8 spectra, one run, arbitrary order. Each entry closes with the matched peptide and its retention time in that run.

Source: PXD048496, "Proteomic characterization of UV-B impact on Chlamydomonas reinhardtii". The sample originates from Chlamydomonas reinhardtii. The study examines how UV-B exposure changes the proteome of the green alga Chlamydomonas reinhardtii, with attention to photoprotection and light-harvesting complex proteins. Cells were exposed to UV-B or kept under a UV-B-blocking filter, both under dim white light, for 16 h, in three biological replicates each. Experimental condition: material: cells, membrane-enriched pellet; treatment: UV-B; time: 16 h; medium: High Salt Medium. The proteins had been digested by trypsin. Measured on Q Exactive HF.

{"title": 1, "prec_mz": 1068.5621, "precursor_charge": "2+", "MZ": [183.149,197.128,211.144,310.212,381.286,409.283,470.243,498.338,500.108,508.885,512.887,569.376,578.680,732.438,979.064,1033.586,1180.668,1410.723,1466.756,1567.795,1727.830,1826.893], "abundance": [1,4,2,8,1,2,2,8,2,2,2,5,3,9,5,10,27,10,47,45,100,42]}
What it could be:
- VPIVC(+57.02)TGNDFSTLYAPLIR | very high
Peak assignments:
498.338 y_4
569.376 y_5
732.438 y_6
1033.586 y_9
1180.668 y_10
1466.756 y_13
1567.795 y_14
1727.830 y_15
1826.893 y_16
197.128 b_2
310.212 b_3
409.283 b_4
381.286 a_4
183.149 internal PI-CO
211.144 internal PI
470.243 internal PIVC(+57.02)
Eluted at 87.6 min

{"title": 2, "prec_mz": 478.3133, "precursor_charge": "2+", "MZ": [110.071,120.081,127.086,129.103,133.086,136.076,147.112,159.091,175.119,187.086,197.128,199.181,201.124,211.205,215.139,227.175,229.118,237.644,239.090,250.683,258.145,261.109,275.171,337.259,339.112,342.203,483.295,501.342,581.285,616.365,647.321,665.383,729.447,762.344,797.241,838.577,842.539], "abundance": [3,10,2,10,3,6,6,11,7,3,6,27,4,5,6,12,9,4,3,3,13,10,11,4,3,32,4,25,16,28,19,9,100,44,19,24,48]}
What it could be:
- ILLDLLQK | very high
Peak assignments:
147.112 y_1
275.171 y_2
501.342 y_4
616.365 y_5
729.447 y_6
842.539 y_7
227.175 b_2
129.103 y_1-H2O
258.145 y_2-NH3
199.181 a_2
201.124 internal LD-CO
229.118 internal LD
342.203 internal LLD
Eluted at 61.4 min

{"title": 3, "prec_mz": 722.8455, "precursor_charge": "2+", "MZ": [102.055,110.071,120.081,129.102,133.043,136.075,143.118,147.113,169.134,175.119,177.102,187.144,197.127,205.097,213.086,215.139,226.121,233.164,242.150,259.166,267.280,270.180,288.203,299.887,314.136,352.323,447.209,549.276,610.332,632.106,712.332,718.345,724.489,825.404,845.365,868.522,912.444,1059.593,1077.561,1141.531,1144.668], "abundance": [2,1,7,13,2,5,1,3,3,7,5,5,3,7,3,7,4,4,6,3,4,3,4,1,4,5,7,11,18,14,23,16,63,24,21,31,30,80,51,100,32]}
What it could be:
- GFVDNSIYSWTR | very high
Peak assignments:
175.119 y_1
549.276 y_4
712.332 y_5
912.444 y_7
1141.531 y_9
205.097 b_2
177.102 a_2
120.081 Imm-F
136.075 Imm-Y
Eluted at 59.1 min

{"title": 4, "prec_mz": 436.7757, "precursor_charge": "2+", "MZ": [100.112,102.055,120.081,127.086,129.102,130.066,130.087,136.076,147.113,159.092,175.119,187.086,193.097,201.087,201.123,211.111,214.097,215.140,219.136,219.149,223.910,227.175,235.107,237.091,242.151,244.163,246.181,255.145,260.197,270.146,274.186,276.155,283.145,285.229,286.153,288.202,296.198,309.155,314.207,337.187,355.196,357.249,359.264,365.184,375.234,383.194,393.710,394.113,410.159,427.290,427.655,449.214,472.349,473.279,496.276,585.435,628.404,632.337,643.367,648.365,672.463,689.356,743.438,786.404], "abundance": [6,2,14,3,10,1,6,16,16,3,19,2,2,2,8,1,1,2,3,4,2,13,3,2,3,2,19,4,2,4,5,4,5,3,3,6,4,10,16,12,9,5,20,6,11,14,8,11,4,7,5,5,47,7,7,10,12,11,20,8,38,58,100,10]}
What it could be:
- EASLLLVK | very high
Peak assignments:
147.113 y_1
246.181 y_2
359.264 y_3
472.349 y_4
585.435 y_5
672.463 y_6
201.087 b_2
129.102 y_1-H2O
130.087 y_1-NH3
383.194 b_4-H2O
496.276 b_5-H2O
102.055 a_1
296.198 internal SLL-H2O
314.207 internal SLL
427.290 internal SLLL
Eluted at 31.0 min

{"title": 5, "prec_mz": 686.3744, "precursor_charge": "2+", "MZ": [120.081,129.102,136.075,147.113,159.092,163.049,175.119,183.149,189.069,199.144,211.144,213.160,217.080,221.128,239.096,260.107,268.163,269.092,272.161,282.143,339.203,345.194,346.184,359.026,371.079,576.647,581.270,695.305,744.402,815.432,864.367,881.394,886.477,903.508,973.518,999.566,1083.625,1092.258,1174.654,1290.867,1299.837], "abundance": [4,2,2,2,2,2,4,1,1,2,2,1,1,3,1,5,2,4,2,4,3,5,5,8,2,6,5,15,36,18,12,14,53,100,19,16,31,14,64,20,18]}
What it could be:
- MGAIIAAGILDGGGR | very high
Peak assignments:
175.119 y_1
346.184 y_4
744.402 y_8
815.432 y_9
886.477 y_10
999.566 y_11
189.069 b_2
260.107 b_3
Eluted at 59.1 min

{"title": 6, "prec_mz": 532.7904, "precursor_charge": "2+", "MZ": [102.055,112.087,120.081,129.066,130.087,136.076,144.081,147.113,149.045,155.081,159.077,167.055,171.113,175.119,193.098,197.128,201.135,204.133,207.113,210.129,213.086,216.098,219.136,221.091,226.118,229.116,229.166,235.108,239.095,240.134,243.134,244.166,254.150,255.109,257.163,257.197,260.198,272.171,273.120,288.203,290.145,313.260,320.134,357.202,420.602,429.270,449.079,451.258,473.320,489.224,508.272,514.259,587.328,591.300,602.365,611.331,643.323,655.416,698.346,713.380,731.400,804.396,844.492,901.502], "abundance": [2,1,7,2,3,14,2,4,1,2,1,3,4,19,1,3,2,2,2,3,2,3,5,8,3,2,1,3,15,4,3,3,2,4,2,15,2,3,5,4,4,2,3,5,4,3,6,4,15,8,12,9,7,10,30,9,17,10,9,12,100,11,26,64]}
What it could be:
- YGLEEAVKR | very high
Peak assignments:
175.119 y_1
473.320 y_4
602.365 y_5
731.400 y_6
844.492 y_7
901.502 y_8
451.258 y_8^2+
221.091 b_2
357.202 y_6-H2O^2+
193.098 a_2
171.113 internal GL
243.134 internal LE
102.055 Imm-E
112.087 Imm-R-NH3
136.076 Imm-Y
Eluted at 13.7 min

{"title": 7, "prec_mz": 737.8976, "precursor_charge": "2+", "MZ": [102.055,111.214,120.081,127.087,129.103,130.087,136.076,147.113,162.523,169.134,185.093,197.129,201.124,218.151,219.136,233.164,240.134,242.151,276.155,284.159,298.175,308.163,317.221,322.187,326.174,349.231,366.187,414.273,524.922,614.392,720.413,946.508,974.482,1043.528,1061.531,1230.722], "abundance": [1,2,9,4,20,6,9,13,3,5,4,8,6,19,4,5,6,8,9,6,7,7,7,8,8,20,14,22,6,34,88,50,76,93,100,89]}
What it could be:
- EDVRDVFISPVAK | very high
Peak assignments:
147.113 y_1
218.151 y_2
317.221 y_3
414.273 y_4
614.392 y_6
1230.722 y_11
974.482 b_8
1061.531 b_9
129.103 y_1-H2O
130.087 y_1-NH3
201.124 y_2-NH3
1043.528 b_9-H2O
102.055 a_1
946.508 a_8
169.134 internal PV-CO
185.093 internal SP
197.129 internal PV
298.175 internal ISP
120.081 Imm-F
Eluted at 37.3 min

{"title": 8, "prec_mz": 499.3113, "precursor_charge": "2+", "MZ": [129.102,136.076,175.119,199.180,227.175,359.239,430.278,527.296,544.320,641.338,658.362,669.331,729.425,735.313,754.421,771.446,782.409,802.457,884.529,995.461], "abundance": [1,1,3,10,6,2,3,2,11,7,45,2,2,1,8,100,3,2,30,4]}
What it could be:
- ILLNNAALR | very high
Peak assignments:
175.119 y_1
359.239 y_3
430.278 y_4
544.320 y_5
658.362 y_6
771.446 y_7
884.529 y_8
227.175 b_2
527.296 y_5-NH3
641.338 y_6-NH3
754.421 y_7-NH3
199.180 a_2
Eluted at 26.1 min